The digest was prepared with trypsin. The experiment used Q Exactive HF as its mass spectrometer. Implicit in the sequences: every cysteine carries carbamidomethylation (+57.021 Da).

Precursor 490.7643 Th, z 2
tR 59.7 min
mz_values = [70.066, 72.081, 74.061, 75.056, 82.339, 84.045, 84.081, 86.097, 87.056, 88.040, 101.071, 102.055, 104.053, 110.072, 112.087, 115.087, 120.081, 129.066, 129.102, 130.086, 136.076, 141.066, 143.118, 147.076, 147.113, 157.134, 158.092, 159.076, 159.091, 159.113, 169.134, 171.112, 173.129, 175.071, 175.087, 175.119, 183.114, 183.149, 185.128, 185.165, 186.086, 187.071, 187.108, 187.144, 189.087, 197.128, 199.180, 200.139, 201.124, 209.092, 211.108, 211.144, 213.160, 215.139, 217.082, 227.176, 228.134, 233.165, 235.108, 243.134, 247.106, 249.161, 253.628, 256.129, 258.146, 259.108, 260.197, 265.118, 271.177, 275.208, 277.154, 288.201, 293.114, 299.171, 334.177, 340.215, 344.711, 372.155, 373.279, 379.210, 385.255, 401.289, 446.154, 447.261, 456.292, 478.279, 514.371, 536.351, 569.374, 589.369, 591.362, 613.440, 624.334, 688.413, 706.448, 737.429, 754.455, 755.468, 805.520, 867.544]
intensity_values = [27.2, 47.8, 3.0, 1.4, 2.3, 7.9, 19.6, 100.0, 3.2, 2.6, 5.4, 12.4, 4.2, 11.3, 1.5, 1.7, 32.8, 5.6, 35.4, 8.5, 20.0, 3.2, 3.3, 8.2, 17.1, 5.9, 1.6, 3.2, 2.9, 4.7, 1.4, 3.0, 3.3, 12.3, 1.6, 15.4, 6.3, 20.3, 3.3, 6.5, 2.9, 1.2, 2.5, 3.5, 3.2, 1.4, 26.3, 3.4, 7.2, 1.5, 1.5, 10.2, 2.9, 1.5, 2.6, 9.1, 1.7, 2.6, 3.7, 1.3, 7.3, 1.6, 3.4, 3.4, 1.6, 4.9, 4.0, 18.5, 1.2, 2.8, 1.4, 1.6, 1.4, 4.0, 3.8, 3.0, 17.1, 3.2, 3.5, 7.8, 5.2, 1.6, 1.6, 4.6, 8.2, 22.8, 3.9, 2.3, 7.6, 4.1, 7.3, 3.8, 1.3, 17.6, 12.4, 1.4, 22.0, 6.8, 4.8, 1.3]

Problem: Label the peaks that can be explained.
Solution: 175.119 [y1 +R], 379.210 [y3 +GF], 478.279 [y4 +V], 591.362 [y5 +I], 688.413 [y6 +P], 344.711 [y6^2+], 293.114 [b2 +EY], 158.092 [y1-NH3], 372.155 [b3-H2O], 102.055 [a1], 265.118 [a2], 183.149 [int(PI-CO)], 185.165 [int(IV-CO)], 211.144 [int(PI)], 213.160 [int(IV)], 70.066 [imm(P)], 72.081 [imm(V)], 84.045 [imm(E-H2O)], 86.097 [imm(L/I)], 112.087 [imm(R-NH3)], 120.081 [imm(F)], 136.076 [imm(Y)]

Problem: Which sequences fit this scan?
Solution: EYPIVGFR [95%]

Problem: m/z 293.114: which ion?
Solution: Ion b2 is the peak at m/z 293.114: the first 2 residues (EY), charge 1+.

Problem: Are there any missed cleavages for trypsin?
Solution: Zero missed sites.